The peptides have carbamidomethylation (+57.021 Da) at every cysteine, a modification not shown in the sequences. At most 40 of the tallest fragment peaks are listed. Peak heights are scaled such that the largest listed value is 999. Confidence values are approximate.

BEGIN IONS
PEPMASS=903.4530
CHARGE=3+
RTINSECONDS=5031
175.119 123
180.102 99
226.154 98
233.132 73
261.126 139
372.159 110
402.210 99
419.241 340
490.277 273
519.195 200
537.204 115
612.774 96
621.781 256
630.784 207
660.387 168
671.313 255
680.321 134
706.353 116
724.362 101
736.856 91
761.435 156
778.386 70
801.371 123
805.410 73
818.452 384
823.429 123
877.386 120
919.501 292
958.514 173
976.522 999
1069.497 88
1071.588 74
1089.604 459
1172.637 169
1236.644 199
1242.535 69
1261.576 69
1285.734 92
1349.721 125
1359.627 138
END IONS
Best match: EMLM[Dioxidation]PKDPNATVIM[Oxidation]LGTGTGIAPFR
Probability correct: 80%
Alternatives: EM[Dioxidation]LMPKDPNATVIM[Oxidation]LGTGTGIAPFR [5%]
Measured neutral mass: 2707.337 Da
Labelled peaks under the best match: y1 at 175.12; y3 at 419.24; y4 at 490.28; y6 at 660.39; y7 at 761.44; y8 at 818.45; y9 at 919.50; y10 at 976.52; y11 at 1089.60; y12 at 1236.64; y13 at 1349.72; b4 at 537.20; b7 at 877.39; b11 2+ at 630.78; b12 at 1359.63; b12 2+ at 680.32; b13 2+ at 736.86; y3-NH3 at 402.21; y10-H2O at 958.51; y11-H2O at 1071.59; y12-CH4SO at 1172.64; y13-CH4SO at 1285.73; b4-H2O at 519.20; b11-H2O 2+ at 621.78; b12-H2O 2+ at 671.31; b14-H2O 2+ at 801.37; internal PK at 226.15; internal IM[Oxidation]-CO at 233.13; internal IM[Oxidation] at 261.13

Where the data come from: This one is from Lathyrus oleraceus. Sample conditions: material: chloroplast membrane fraction; extract: sucrose gradient membrane fraction, in-gel tryptic digest. Digest: trypsin. Mass spectrometer used: Orbitrap Eclipse.